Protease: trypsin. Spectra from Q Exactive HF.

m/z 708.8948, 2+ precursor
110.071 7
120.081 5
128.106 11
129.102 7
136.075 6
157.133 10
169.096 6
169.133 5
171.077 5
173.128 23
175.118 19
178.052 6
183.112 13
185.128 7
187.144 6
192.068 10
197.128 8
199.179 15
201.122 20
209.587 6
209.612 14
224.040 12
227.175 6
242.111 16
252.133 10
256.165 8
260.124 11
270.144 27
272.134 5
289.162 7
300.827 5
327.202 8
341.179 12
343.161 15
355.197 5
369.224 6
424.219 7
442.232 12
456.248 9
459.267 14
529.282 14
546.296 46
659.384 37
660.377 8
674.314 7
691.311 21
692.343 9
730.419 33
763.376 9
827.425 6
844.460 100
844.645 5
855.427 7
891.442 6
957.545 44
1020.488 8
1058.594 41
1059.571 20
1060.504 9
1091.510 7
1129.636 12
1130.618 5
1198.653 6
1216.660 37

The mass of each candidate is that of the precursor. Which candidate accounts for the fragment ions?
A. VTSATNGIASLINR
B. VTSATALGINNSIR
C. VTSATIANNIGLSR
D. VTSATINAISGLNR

D: VTSATINAISGLNR. A count of matched b and y ions gives 7 for A, 6 for B, 8 for C and 12 for D.

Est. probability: 99%
Identified fragments: internal-AI-CO = 157.133, a2 = 173.128, y1 = 175.118, b2-H2O = 183.112, internal-AI = 185.128, b2 = 201.122, internal-TSA-H2O = 242.111, internal-TSA = 260.124, b3-H2O = 270.144, y2-NH3 = 272.134, y2 = 289.162, b4-H2O = 341.179, b5-H2O = 442.232, y4 = 459.267, y5 = 546.296, y6 = 659.384, y7 = 730.419, y8 = 844.460, y9 = 957.545, y10 = 1058.594, y11 = 1129.636, y12-H2O = 1198.653, y12 = 1216.660